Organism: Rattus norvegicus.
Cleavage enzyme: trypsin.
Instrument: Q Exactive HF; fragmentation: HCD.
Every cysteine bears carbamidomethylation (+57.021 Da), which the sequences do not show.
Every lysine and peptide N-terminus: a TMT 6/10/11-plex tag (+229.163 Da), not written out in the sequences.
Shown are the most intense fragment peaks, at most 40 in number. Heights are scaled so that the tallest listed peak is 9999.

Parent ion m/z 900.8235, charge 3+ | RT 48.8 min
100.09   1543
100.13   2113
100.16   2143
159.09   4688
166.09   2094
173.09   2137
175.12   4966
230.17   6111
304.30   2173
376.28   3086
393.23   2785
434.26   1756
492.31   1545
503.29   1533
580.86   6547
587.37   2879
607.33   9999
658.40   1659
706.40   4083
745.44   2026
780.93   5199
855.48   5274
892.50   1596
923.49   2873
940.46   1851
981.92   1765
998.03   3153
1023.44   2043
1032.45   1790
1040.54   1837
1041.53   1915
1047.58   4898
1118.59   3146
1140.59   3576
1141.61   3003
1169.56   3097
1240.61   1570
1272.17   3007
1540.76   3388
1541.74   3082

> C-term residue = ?
It is arginine (R).

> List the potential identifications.
YVDVPKPGMDVADAYVTFVR
Posterior probability: 0.99

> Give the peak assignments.
175.12 y1+ | 230.17 intact tag | 393.23 b1+ | 492.31 b2+ | 580.86 b6++ | 607.33 b3+ | 706.40 b4+ | 780.93 b10++ | 855.48 y7+ | 923.49 b13++ | 998.03 y16++ | 1040.54 b15++ | 1041.53 y9+ | 1047.58 y17++ | 1140.59 y10+ | 1540.76 y14+

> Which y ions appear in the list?
y1, y7, y9, y10, y14, y16 and y17.

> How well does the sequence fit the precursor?
The computed m/z is 900.8206; the error is therefore +3.3 ppm.

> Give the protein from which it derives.
Calcium-dependent secretion activator 1 (Cadps, Q62717), residues 1155 to 1174.

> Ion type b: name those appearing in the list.
b1, b2, b3, b4, b6, b10, b13 and b15.